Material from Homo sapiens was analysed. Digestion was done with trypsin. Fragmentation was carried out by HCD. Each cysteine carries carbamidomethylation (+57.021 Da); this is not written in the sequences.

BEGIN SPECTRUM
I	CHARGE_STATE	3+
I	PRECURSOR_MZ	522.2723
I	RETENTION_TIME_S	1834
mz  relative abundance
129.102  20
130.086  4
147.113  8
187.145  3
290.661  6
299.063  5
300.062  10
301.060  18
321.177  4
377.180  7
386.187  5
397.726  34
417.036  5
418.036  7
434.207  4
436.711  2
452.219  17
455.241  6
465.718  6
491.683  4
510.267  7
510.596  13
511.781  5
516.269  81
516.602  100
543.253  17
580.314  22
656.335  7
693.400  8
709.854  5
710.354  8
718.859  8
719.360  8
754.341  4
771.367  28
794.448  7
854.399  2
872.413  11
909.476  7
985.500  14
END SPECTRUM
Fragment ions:
147.113	y_1
321.177	y_3
452.219	y_4
580.314	y_5
290.661	y_5 2+
693.400	y_6
794.448	y_7
397.726	y_7 2+
909.476	y_8
455.241	y_8 2+
511.781	y_9 2+
543.253	b_4
656.335	b_5
771.367	b_6
386.187	b_6 2+
872.413	b_7
436.711	b_7 2+
985.500	b_8
709.854	b_12 2+
129.102	y_1-H2O
130.086	y_1-NH3
434.207	y_4-H2O
754.341	b_6-NH3
377.180	b_6-H2O 2+
854.399	b_7-H2O
516.269	parent-H2O 3+
516.602	parent-NH3 3+
710.354	b_12 2+ iso1
Candidates:
#1 QREEIDTLKMSSK 0.99
Modifications: none; Explained intensity: 83%; Protein match: Protein phosphatase 1 regulatory subunit 21 (PPP1R21, Q6ZMI0); Position in protein: 759-771; Organism: Homo sapiens; Observed mass: 1563.795 Da